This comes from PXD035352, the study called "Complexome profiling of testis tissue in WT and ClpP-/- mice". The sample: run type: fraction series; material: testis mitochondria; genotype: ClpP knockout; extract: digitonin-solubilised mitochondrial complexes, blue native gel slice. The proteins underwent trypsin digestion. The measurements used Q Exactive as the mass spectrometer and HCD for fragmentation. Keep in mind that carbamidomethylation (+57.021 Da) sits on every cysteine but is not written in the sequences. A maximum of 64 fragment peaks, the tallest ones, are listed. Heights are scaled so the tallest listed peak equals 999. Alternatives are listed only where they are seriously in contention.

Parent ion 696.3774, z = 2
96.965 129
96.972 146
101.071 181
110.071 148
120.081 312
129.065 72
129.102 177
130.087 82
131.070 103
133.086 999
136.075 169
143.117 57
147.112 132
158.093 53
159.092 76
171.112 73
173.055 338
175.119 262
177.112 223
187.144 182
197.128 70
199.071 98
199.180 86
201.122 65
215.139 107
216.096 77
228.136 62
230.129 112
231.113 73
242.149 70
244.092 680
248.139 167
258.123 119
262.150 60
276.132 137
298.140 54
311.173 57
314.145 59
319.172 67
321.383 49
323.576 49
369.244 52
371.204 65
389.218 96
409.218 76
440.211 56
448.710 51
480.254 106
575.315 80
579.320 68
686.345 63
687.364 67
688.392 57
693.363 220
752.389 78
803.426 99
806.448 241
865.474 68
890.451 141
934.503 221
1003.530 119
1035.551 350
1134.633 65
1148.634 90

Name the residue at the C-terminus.
Residue: lysine (K).

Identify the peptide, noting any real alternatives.
  QFLLSDINQSVK (prob. 99%)

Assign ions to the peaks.
120.081	imm(F)
101.071	a(1)
129.102	y(1)-H2O
248.139	a(2)
890.451	y(8)
276.132	b(2)
147.112	y(1)
258.123	b(2)-H2O
1003.530	y(9)
803.426	y(7)
389.218	b(3)
130.087	y(1)-NH3
575.315	y(5)
687.364	parent-H2O²⁺
371.204	b(3)-H2O
686.345	b(6)-H2O
688.392	y(6)